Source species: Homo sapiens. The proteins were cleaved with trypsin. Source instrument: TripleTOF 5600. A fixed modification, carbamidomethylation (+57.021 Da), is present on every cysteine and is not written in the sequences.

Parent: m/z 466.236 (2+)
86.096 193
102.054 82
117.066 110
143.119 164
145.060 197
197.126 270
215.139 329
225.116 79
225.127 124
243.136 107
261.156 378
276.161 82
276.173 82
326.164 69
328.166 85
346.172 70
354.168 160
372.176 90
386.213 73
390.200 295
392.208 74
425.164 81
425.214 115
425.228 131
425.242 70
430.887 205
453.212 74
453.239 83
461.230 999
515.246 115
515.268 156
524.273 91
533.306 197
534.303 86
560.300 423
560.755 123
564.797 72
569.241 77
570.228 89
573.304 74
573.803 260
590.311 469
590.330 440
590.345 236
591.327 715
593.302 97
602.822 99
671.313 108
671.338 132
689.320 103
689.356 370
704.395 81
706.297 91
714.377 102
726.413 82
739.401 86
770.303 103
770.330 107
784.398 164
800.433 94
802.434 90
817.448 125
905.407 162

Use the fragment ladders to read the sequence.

Taking the precursor at m/z 466.236 with its charge of 2+, we get a neutral mass of 930.457 Da.

Take water plus a proton (19.018) as the start and read the y series from the C-terminus:
y(n) 261.156: +242.138 = a gap that could be E + L/I, or K + N
y(n) 390.200: +129.044 = E
y(n) 461.230: +71.030 = A
y(n) 560.300: +99.070 = V
y(n) 689.356: +129.056 = E
y(n) 802.434: +113.078 = L/I
What is left from the last y ion to MH+: 129.03 = E

Take a proton (1.007) as the start and read the b series from the N-terminus:
b2 243.136: +242.129 = a gap that could be E + L/I, or K + N
b3 372.176: +129.040 = E
b(n) 671.313: +299.137 = a gap, left open
Step from the final b ion to the whole peptide (MH+ - H2O): 242.14 = a gap that could be E + L/I, or K + N

Sequence with mass gaps: ELEVAE{242.138}. Read L as L or I.

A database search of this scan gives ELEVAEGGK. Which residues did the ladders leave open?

- GGK: calculated 242.138, observed 242.138
Whole peptide: calculated 930.466 Da, measured 930.457.

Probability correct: 99%
What each peak is:
261.156 → y3
390.200 → y4
461.230 → y5
560.300 → y6
689.356 → y7
802.434 → y8
243.136 → b2
372.176 → b3
671.313 → b6
671.338 → y7-H2O
225.127 → b2-H2O
354.168 → b3-H2O
453.239 → b4-H2O
524.273 → b5-H2O
102.054 → a1
215.139 → a2
86.096 → immonium L/I